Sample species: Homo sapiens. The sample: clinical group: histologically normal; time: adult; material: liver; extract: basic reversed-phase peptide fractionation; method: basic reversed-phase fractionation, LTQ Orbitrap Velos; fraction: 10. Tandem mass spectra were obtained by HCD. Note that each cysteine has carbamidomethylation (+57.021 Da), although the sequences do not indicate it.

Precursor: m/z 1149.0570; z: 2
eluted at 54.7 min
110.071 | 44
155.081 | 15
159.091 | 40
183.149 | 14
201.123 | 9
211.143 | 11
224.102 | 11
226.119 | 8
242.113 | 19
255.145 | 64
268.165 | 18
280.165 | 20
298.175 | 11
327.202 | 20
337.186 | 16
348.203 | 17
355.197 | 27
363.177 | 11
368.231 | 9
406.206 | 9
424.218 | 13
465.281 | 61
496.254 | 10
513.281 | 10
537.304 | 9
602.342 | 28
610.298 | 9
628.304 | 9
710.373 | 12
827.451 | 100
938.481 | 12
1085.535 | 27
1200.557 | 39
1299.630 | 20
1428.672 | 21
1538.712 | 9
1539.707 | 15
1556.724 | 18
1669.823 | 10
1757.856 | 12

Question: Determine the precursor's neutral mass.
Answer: 2296.099 Da, from (m/z − 1.00728) × 2.

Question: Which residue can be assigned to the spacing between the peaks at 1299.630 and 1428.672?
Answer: The separation is 129.042, consistent with glutamate (E) at residue mass 129.043.

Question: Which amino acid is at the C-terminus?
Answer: Valine (V).

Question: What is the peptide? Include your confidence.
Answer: WSGPLSLQEVDEQ(+0.98)PQHPLHV
Certainty: 99%

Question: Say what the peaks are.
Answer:
110.07 H immonium
155.08 int(GP)
159.09 W immonium
183.15 int(PL-CO)
201.12 int(LS)
211.14 int(PL)
224.10 int(SGP-H2O)
226.12 int(PQ)
242.11 int(SGP)
255.15 y2+
268.17 int(GPL)
280.17 int(PLS-H2O)
298.18 int(PLS)
348.20 int(HPL)
355.20 int(SGPL)
363.18 int(PQH)
368.23 y3+
465.28 y4+
602.34 y5+
610.30 b6-H2O+
628.30 b6+
710.37 int(PQHPLH)
827.45 y7+
1085.54 y9+
1200.56 y10+
1299.63 y11+
1428.67 y12+
1538.71 y13-H2O+
1539.71 y13-NH3+
1556.72 y13+
1669.82 y14+

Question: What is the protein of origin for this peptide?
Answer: Phosphatidylethanolamine-binding protein 1 (PEBP1, P30086), residues 8 to 27.

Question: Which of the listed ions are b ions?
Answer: b6.

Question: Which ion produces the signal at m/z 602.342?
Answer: m/z: 602.342 | Ion: y5+ | Description: the last 5 residues (HPLHV), charge 1+

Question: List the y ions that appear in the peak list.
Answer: y2, y3, y4, y5, y7, y9, y10, y11, y12, y13 and y14.